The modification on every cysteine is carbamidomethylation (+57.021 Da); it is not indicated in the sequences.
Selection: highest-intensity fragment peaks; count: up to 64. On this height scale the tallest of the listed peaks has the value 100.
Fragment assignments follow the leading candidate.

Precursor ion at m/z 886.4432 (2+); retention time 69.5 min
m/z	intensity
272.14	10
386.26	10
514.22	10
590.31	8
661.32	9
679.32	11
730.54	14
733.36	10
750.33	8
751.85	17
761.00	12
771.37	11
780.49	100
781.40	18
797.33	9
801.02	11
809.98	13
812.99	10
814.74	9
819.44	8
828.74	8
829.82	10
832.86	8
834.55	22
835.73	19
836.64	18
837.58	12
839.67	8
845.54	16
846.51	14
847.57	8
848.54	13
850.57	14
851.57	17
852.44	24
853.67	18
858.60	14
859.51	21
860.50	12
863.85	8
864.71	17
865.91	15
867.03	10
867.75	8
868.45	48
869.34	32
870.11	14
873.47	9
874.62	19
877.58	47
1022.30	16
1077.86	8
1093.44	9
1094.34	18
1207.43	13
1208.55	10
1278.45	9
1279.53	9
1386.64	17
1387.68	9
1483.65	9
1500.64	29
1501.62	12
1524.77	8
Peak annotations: 272.14 = y2 | 386.26 = y3 | 514.22 = y4 | 1022.30 = y8 | 1093.44 = y9 | 1207.43 = y10 | 1278.45 = y11 | 780.49 = y14++ | 679.32 = b7 | 750.33 = b8 | 1386.64 = b13 | 1500.64 = b14 | 733.36 = b8-NH3 | 1483.65 = b14-NH3 | 661.32 = y5 or b7-H2O | 877.58 = prec-H2O++ | 1208.55 = y10 M+1 | 1387.68 = b13 M+1 | 1501.62 = b14 M+1
Suggested sequence: VLPALANAMDDFQNPR, 0.99
Error: -0.3 ppm
Share of listed intensity explained: 35%

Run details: The digestion used trypsin. How were the ions fragmented? By CID. Fragment m/z values are accurate only to about 0.5.